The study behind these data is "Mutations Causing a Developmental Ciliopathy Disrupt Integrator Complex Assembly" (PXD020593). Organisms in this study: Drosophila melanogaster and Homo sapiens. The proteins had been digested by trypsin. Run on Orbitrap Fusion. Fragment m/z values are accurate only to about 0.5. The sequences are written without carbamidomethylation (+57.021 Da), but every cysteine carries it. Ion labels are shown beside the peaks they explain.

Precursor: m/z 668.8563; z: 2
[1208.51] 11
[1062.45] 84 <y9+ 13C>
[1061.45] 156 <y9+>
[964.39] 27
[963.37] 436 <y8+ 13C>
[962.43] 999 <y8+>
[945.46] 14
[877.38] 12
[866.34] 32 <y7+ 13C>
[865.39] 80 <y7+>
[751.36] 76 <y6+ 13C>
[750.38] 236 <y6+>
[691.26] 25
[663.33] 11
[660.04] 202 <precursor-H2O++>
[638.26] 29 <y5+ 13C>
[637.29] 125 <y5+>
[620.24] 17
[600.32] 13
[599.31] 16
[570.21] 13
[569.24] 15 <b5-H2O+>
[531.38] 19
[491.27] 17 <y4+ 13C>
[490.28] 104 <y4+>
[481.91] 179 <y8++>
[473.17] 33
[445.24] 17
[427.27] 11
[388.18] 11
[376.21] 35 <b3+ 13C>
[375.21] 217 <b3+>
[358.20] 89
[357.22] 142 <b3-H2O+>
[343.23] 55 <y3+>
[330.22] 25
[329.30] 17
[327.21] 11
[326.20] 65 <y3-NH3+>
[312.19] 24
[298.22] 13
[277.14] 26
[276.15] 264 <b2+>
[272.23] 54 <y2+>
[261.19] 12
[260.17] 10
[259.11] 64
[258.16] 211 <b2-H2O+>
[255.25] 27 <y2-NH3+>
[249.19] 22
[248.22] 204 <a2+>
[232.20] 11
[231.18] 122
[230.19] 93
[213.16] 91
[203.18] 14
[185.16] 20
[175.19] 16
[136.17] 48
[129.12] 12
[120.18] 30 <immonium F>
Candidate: QFVPDLFFAPR (confidence 99%)
Calculated monoisotopic mass: 1335.6976 Da
Precursor mass error: +0.4 ppm
Cleavages seen: 8 of 10
Measured neutral mass: 1335.698 Da
Order taken from the database: Q1-F2, P10-R11